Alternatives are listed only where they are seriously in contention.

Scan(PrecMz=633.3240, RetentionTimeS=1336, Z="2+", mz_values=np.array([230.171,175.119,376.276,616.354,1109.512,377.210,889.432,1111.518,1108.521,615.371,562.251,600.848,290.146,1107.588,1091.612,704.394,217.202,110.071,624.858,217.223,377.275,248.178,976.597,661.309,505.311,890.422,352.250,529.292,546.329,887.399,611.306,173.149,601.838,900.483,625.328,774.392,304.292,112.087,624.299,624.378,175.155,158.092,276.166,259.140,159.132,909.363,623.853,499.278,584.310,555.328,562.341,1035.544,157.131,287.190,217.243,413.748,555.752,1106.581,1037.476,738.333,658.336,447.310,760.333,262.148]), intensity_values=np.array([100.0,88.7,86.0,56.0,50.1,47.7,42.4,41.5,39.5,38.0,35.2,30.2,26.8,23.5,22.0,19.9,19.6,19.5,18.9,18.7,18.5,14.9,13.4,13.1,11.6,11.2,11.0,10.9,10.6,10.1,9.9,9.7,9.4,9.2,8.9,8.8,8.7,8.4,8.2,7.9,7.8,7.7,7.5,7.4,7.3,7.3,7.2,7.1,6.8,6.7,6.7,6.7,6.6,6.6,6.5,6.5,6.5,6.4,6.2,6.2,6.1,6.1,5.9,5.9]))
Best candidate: (+229.16)-GC(+57.02)DVLDTTR (prob. 99%)
Monoisotopic mass: 1264.6284 Da
Precursor error: +4.0 ppm
Share of listed intensity explained: 33%
Residues whose order the peaks leave open: C2-D3
Assigned peaks: R-NH3 immonium = 112.087, y1-NH3 = 158.092, y1 = 175.119, intact tag = 230.171, y2-NH3 = 259.140, y2 = 276.166, b1 = 287.190, y3 = 377.210, b3 = 562.251, b4 = 661.309, y6 = 704.394, b5 = 774.392, b6 = 889.432

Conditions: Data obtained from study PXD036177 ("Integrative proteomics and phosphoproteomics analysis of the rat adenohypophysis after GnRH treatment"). This sample is of Rattus norvegicus origin. Sample conditions: material: adenohypophysis; multiplexed conditions: negative control and GnRH (gonadorelin) treated. Digestion: trypsin. Spectra were recorded on Q Exactive HF using HCD fragmentation.